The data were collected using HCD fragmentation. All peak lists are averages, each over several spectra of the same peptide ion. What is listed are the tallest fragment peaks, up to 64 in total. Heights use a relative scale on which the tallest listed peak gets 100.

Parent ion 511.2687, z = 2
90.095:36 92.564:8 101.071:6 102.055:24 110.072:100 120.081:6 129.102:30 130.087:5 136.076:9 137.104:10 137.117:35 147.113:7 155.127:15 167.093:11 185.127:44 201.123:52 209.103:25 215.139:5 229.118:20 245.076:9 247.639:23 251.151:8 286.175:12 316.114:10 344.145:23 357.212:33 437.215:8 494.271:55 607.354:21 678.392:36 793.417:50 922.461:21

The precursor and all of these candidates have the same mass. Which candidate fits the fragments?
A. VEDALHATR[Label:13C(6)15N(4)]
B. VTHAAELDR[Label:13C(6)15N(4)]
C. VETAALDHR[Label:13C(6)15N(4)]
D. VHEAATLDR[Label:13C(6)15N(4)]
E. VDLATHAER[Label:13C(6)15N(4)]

Pick A, VEDALHATR[Label:13C(6)15N(4)].

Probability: 99%
Fragment ions: 185.13 (y1); 286.18 (y2); 357.21 (y3); 494.27 (y4); 247.64 (y4++); 607.35 (y5); 678.39 (y6); 793.42 (y7); 922.46 (y8); 229.12 (b2); 344.15 (b3); 201.12 (a2); 209.10 (HA internal); 245.08 (ED internal); 251.15 (LH internal); 316.11 (EDA internal); 437.22 (DALH internal); 102.06 (imm(E)); 110.07 (imm(H))